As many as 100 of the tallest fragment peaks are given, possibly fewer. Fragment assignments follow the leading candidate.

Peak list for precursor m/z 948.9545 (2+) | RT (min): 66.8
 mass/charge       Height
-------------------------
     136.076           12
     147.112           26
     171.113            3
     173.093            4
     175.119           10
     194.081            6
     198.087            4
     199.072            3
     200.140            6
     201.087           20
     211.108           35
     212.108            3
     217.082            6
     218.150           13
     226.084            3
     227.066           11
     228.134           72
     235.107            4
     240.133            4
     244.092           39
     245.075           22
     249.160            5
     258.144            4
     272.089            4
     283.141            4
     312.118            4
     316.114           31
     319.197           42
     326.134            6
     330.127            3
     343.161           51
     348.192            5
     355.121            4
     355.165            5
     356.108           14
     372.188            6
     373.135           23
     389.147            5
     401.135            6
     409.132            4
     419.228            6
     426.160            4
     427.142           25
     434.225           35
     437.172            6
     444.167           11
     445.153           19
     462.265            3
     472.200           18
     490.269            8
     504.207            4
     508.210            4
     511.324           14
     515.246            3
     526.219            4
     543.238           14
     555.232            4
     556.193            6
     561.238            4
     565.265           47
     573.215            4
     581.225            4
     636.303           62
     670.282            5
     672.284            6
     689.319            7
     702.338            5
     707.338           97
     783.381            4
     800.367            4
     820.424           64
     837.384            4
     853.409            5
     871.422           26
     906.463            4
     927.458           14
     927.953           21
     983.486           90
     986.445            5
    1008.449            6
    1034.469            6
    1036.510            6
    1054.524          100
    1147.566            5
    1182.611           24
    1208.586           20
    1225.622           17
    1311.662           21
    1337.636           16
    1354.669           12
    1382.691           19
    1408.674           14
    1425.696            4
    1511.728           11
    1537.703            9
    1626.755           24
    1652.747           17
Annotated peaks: 147.112 = y1, 218.150 = y2, 319.197 = y3, 434.225 = y4, 565.265 = y5, 636.303 = y6, 707.338 = y7, 820.424 = y8, 983.486 = y9, 1054.524 = y10, 1225.622 = y11, 1354.669 = y12, 1425.696 = y13, 228.134 = b2, 343.161 = b3, 472.200 = b4, 543.238 = b5, 672.284 = b6, 1036.510 = y10-H2O, 1208.586 = y11-NH3, 1337.636 = y12-NH3, 1408.674 = y13-NH3, 1537.703 = y14-NH3, 1652.747 = y15-NH3, 211.108 = b2-NH3, 326.134 = b3-NH3, 526.219 = b5-NH3, 200.140 = a2, 515.246 = a5, 173.093 = internal TA, 199.072 = internal DT-H2O, 201.087 = internal EA, 217.082 = internal DT, 227.066 = internal DE-H2O, 235.107 = internal AY, 244.092 = internal QD, 245.075 = internal DE, 312.118 = internal EAE-H2O, 316.114 = internal DEA, 330.127 = internal EAE, 348.192 = internal AYI, 372.188 = internal AEK[+43.0058], 373.135 = internal QDE, 389.147 = internal AAMD, 419.228 = internal AYIA, 445.153 = internal DEAE, 136.076 = Imm-Y
Leading candidate: VQDEAEK[+43.0058]AYIAAMDTAK [probable, 90%]
PTMs: carbamylation on K7; Elemental formula: C80H129N21O30S; Theoretical neutral mass: 1895.8935 Da; Intensity explained: 74%; Cleavages seen: 15 of 16; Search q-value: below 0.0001; Protein match: 14-3-3 domain-containing protein (DPMN_189858, A0A9D4IB75); Location: 148-164; Measured neutral mass: 1895.894 Da

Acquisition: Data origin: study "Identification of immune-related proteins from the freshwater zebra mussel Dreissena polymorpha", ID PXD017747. The sample material stems from Dreissena polymorpha. Digestion enzyme: trypsin. Instrument used: Q Exactive HF.